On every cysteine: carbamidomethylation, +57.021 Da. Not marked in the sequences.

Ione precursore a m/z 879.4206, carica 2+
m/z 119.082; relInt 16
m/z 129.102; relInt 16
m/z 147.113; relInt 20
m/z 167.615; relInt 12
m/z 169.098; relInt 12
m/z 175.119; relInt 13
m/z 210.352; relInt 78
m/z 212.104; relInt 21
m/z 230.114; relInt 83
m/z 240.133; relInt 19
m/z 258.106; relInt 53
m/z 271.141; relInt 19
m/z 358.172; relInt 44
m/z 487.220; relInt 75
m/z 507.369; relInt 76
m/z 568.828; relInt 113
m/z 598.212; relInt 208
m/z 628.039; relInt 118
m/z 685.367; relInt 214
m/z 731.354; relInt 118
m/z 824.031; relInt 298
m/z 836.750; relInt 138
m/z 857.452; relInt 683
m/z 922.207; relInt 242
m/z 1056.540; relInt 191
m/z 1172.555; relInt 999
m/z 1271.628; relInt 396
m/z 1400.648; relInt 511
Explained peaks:
147.113  y1
857.452  y6
1172.555  y9
1271.628  y10
230.114  b2
358.172  b3
487.220  b4
129.102  y1-H2O
212.104  b2-H2O
Assignment: TQQEVAEDYRLDYK
Estimated probability: 0.90
Alternative assignments: none close
Mods: none
Formula: C76H116N20O28
Monoisotopic mass: 1756.8268 Da
Mass error: -0.1 ppm
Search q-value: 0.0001
Protein: Golgi apparatus protein 1 (CHLRE_01g005050v5, A8JFZ2)
Precursor neutral mass: 1756.827 Da

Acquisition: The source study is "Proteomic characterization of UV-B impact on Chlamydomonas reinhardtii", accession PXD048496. Sample from Chlamydomonas reinhardtii. Conditions of this sample: material: cells, membrane-enriched pellet; treatment: UV-B; time: 16 h; medium: High Salt Medium. Proteins were digested with trypsin. The data come from Q Exactive HF.